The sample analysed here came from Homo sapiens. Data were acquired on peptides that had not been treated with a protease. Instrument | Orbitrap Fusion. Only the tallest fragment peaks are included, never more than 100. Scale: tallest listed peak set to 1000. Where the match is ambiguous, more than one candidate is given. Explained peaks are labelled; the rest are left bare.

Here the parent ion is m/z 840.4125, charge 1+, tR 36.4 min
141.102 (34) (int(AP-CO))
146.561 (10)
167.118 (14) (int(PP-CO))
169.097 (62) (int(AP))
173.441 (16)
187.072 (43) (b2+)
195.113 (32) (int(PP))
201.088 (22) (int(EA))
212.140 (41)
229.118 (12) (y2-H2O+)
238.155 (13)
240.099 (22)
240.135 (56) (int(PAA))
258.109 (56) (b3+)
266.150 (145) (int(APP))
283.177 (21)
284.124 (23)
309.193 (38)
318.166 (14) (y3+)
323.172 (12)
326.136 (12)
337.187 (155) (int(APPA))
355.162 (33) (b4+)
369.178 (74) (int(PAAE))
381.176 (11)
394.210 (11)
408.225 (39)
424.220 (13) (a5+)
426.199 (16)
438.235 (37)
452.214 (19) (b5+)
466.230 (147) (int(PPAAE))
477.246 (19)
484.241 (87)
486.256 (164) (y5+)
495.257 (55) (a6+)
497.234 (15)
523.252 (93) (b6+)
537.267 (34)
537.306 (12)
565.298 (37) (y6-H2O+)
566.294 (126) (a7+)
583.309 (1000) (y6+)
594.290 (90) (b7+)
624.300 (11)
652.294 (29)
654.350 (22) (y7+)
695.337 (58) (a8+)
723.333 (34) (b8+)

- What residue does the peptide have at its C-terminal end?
  It is valine (V).

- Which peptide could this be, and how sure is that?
  1) GEAPPAAEV | 99%

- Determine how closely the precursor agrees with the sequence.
  Computed m/z 840.4098, giving +3.2 ppm error.

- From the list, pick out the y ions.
  y3, y5, y6 and y7.

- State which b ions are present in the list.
  b2, b3, b4, b5, b6, b7 and b8.

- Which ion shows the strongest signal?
  The peak at m/z 583.309 is assigned to y6+, which represents the last 6 residues (PPAAEV), charge 1+.